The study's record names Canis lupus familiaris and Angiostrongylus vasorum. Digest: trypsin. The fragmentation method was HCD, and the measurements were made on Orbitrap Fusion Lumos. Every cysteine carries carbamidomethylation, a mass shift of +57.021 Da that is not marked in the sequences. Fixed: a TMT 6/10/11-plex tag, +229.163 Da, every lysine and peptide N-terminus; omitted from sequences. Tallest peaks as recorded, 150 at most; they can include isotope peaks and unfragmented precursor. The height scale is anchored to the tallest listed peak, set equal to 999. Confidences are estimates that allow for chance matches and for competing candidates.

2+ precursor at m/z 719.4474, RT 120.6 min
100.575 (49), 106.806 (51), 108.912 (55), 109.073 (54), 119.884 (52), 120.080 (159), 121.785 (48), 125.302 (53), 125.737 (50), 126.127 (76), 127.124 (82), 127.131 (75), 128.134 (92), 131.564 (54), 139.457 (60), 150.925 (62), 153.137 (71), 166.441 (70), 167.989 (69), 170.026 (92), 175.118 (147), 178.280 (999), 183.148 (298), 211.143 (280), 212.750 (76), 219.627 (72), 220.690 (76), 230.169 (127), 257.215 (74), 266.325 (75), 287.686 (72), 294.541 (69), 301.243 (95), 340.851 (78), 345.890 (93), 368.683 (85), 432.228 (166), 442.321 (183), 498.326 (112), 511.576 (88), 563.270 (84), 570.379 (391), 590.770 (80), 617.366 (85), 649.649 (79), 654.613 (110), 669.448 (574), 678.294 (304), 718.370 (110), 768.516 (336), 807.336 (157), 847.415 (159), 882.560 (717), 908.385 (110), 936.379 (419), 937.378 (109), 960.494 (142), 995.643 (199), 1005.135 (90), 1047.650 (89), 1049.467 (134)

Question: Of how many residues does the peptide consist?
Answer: A total of 11 residues.

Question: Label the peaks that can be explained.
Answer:
- b(2), 442.32
- b(3), 570.38
- b(4), 669.45
- b(5), 768.52
- b(6), 882.56
- b(7), 995.64
- a(1), 301.24
- tag ion, 230.17
- tag reporter, 126.13
- tag reporter, 127.12
- tag reporter, 127.13
- tag reporter, 128.13

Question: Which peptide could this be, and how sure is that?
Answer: VLQVVNLPIVD (prob. 0.99)

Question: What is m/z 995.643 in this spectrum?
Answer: That's b(7) at m/z 995.643, in other words the first 7 residues (VLQVVNL), charge 1+.

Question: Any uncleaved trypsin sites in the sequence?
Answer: None were missed.

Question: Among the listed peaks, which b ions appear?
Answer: b2, b3, b4, b5, b6 and b7.